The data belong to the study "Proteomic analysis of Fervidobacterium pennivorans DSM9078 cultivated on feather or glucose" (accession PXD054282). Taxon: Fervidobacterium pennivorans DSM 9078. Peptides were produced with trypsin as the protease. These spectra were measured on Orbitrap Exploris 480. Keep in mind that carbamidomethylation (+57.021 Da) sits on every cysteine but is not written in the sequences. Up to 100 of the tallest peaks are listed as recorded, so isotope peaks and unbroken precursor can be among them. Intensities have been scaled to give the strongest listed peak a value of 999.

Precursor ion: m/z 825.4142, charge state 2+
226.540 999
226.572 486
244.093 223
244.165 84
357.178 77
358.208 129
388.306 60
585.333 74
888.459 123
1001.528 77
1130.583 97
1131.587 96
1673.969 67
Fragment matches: [(244.165, "y2 +PK"), (358.208, "y3 +N"), (585.333, "y6 +GAV"), (888.459, "y9 +TMA"), (1130.583, "y11 +EI"), (244.093, "b3 +DGA"), (357.178, "b4 +L"), (1131.587, "y11 isotope")]
Best hit: DGALYEITMAGAVNPK, very strong, 99%
Modified residues: none
Chemical formula: C72H116N18O24S
Calculated monoisotopic mass: 1648.8131 Da
Bond coverage: 7 of 15
Protein match: Uncharacterized protein (Ferpe_0022, H9U9J2)
Organism: Fervidobacterium pennivorans